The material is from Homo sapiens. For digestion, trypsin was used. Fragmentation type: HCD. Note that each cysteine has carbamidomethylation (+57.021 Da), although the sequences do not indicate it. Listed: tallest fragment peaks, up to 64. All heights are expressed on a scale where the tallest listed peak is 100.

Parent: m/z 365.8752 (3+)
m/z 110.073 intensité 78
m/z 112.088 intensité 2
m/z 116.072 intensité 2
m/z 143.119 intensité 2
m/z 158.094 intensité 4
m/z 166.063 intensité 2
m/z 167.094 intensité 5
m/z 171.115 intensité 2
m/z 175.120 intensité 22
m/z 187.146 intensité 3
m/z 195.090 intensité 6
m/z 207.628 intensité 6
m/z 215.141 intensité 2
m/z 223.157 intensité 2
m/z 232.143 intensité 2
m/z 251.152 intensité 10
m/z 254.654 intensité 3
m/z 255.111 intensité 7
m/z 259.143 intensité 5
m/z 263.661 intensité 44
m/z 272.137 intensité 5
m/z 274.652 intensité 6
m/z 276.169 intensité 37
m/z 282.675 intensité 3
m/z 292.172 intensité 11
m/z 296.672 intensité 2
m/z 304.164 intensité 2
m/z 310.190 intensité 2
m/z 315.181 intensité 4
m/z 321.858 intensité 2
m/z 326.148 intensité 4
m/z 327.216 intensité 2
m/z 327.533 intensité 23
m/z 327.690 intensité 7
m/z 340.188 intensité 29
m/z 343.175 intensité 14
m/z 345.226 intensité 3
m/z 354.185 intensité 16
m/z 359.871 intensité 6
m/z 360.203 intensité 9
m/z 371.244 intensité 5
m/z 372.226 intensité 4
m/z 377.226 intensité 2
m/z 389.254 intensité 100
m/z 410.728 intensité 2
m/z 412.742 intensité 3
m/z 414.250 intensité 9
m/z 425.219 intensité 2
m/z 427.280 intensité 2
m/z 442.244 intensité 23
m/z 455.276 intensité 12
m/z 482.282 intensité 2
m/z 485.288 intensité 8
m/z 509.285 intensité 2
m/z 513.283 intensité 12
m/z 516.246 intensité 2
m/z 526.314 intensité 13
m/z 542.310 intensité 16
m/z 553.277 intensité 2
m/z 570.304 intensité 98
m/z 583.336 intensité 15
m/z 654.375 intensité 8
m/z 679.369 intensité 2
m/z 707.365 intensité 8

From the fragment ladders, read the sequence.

The 3+ precursor at m/z 365.8752 corresponds to a neutral mass of 1094.604 Da.

Reading the y ions from the C-terminus, with water plus a proton (19.018) as the start:
y1 175.120: +156.102 = R
y2 276.169: +101.049 = T
y3 389.254: +113.085 = L/I
y4 526.314: +137.060 = H
y5 583.336: +57.022 = G
y6 654.375: +71.039 = A
Interval from the last y ion to the full peptide (MH+): 441.24 = unidentified residues

b ladder (N-terminus first), start = proton (1.007):
b2 272.137: +271.130 = a gap, perhaps D + R
b3 343.175: +71.038 = A
b4 442.244: +99.069 = V
b5 513.283: +71.039 = A
b6 570.304: +57.021 = G
b7 707.365: +137.061 = H
From: last b ion; to: whole peptide (MH+ - H2O); difference: 370.24 = unidentified residues

Together the steps give <gap 271.130>AVAGHLTR, with each open stretch written as its mass. Any L could be I.

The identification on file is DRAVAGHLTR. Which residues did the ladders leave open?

DR accounts for the 271.130 gap (calc. 271.128).
The peptide's calculated mass is 1094.594 Da.

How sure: 99%
Explained peaks: immonium H = 110.073, immonium R-NH3 = 112.088, AV-CO internal = 143.119, y1-NH3 = 158.094, GH-CO internal = 167.094, AV internal = 171.115, y1 = 175.120, LT-CO internal = 187.146, GH internal = 195.090, LT internal = 215.141, HL-CO internal = 223.157, HL internal = 251.152, y4-H2O^2 = 254.654, b2-NH3 = 255.111, y2-NH3 = 259.143, y4^2 = 263.661, b2 = 272.137, y2 = 276.169, y5^2 = 292.172, a3 = 315.181, b3-NH3 = 326.148, RAV internal = 327.216, y9^3 = 327.533, y6^2 = 327.690, b3 = 343.175, b7^2 = 354.185, prec-H2O^3 = 359.871, prec-NH3^3 = 360.203, y3-H2O = 371.244, y3-NH3 = 372.226, y7^2 = 377.226, y3 = 389.254, b8^2 = 410.728, y8^2 = 412.742, a4 = 414.250, b4-NH3 = 425.219, b4 = 442.244, y9-NH3^2 = 482.282, a5 = 485.288, y4-NH3 = 509.285, b5 = 513.283, y4 = 526.314, a6 = 542.310, b6-NH3 = 553.277, b6 = 570.304, y5 = 583.336, y6 = 654.375, a7 = 679.369, b7 = 707.365